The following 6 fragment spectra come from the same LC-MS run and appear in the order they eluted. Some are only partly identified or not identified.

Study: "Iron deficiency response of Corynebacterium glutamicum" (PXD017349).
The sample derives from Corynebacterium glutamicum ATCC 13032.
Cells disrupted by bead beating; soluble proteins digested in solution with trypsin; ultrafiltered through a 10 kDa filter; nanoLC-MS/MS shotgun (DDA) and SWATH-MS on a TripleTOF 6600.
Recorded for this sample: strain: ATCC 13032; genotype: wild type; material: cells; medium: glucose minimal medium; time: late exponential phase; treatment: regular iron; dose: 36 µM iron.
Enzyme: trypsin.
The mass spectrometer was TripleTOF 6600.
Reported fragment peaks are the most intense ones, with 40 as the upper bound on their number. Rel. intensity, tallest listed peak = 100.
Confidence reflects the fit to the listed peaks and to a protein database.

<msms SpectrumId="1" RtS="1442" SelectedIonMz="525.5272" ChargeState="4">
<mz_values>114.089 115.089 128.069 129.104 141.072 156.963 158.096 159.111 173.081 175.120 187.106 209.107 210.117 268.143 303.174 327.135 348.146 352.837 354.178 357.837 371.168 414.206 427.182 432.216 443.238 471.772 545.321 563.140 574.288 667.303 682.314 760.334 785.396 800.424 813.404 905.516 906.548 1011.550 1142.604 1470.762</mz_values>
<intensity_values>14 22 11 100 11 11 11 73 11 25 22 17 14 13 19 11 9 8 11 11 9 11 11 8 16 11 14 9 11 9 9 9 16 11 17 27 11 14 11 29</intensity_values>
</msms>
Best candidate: SVAAGDKPTNSRQEILEGAR, probability 90%
Modifications: none
Precursor mass error: +1.4 ppm
Share of listed intensity explained: 27%
Observed mass: 2098.080 Da
Labelled peaks:
* 159.111 = a(2)
* 175.120 = y(1)
* 187.106 = b(2)
* 303.174 = y(3)
* 414.206 = y(4)-H2O
* 432.216 = y(4)
* 1470.762 = y(13)

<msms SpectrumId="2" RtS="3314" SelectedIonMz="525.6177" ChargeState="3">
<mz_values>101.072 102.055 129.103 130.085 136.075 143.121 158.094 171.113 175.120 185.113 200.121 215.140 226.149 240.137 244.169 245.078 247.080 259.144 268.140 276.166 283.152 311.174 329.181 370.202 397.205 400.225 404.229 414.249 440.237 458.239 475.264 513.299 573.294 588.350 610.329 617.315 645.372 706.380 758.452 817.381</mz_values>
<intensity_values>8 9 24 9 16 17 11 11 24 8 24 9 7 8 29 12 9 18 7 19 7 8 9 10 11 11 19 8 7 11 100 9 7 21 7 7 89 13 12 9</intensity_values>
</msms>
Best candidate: AKEIMDELGIAQTR, probability 90%
Modifications: none
Precursor mass error: +11.3 ppm
Share of listed intensity explained: 59%
Observed mass: 1573.831 Da
Labelled peaks:
* 101.072 = imm Q
* 102.055 = imm E
* 158.094 = y(1)-NH3
* 171.113 = internal-LG
* 175.120 = y(1)
* 245.078 = internal-DE
* 259.144 = y(2)-NH3
* 276.166 = y(2)
* 311.174 = b(3)-H2O
* 329.181 = b(3)
* 404.229 = y(3)
* 458.239 = y(4)-NH3
* 475.264 = y(4)
* 588.350 = y(5)
* 645.372 = y(6)
* 758.452 = y(7)
* 817.381 = b(7)

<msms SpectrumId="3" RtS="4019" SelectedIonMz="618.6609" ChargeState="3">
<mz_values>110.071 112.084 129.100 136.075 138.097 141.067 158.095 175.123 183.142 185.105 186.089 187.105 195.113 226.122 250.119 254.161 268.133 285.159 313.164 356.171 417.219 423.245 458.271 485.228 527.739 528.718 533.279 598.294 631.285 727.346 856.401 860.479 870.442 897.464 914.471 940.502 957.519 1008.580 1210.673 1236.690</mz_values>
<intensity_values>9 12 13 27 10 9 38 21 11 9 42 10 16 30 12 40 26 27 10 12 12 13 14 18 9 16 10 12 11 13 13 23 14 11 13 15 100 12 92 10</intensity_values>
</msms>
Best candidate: NAVPFDPRPPMVTSGLR, probability 90%
Modifications: none
Precursor mass error: -0.5 ppm
Share of listed intensity explained: 55%
Observed mass: 1852.961 Da
Labelled peaks:
* 158.095 = a(2)
* 175.123 = y(1)
* 186.089 = b(2)
* 195.113 = internal-PP
* 254.161 = internal-PR
* 268.133 = b(3)-NH3
* 285.159 = b(3)
* 860.479 = y(8)
* 897.464 = b(8)
* 940.502 = y(9)-NH3
* 957.519 = y(9)
* 1210.673 = y(11)

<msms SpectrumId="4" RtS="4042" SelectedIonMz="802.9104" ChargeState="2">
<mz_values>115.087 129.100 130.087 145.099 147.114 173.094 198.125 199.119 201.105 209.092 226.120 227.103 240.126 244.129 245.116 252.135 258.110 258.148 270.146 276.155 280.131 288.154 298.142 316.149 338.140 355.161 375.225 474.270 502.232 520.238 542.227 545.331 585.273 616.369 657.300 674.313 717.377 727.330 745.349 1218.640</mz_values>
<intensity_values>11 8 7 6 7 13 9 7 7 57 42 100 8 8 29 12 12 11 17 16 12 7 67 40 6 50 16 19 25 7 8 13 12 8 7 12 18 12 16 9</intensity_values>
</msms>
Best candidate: (+42.01)-TTAAPQEFTAAVVEK, probability 99%
Modifications: acetylation on the N-terminus
Precursor mass error: -1.9 ppm
Share of listed intensity explained: 67%
Observed mass: 1603.806 Da
Labelled peaks:
* 130.087 = y(1)-NH3
* 145.099 = internal-TA-CO
* 147.114 = y(1)
* 173.094 = internal-TA
* 198.125 = internal-PQ-CO
* 226.120 = internal-PQ
* 227.103 = b(2)-H2O
* 244.129 = internal-TAA
* 245.116 = b(2)
* 258.110 = internal-QE
* 258.148 = y(2)-H2O
* 276.155 = y(2)
* 288.154 = a(3)
* 298.142 = b(3)-H2O
* 316.149 = b(3)
* 355.161 = internal-PQE
* 375.225 = y(3)
* 502.232 = internal-PQEF
* 545.331 = y(5)
* 616.369 = y(6)
* 674.313 = internal-PQEFTA
* 1218.640 = y(11)

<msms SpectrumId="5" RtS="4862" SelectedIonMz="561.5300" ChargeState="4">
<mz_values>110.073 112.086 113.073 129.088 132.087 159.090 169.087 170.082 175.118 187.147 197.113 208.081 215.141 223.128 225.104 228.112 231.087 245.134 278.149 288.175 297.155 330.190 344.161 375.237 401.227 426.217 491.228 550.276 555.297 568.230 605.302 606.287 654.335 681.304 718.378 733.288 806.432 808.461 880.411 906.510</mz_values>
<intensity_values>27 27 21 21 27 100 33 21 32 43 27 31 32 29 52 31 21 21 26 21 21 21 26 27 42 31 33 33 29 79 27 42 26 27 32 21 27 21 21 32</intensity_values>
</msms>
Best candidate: SHIDDLAQLGTSTWLDDLSR, probability 90%
Modifications: none
Precursor mass error: +1.9 ppm
Share of listed intensity explained: 27%
Observed mass: 2242.091 Da
Labelled peaks:
* 110.073 = imm H
* 112.086 = imm R-NH3
* 159.090 = imm W
* 175.118 = y(1)
* 375.237 = y(3)
* 568.230 = b(5)
* 718.378 = y(6)
* 880.411 = b(8)

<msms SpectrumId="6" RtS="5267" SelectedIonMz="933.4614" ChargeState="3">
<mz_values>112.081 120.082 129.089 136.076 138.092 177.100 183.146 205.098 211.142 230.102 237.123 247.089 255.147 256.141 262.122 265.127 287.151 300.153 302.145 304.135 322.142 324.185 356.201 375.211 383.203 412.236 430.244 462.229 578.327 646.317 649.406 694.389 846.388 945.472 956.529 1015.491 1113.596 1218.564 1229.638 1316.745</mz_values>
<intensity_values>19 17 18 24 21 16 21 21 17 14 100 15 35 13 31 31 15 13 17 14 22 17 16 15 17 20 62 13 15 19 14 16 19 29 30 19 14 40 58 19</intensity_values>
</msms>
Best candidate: TYGFGVPLLDRVFDSADVAETDGTPR, probability 60% or something else, probability 40%
Observed mass: 2797.362 Da
Labelled peaks:
* 120.082 = imm F
* 136.076 = imm Y
* 205.098 = internal-GF
* 237.123 = a(2)
* 255.147 = y(2)-NH3
* 262.122 = internal-GFG
* 322.142 = b(3)
* 412.236 = y(4)-H2O
* 430.244 = y(4)
* 646.317 = y(6)
* 846.388 = y(8)
* 945.472 = y(9)
* 1218.564 = y(12)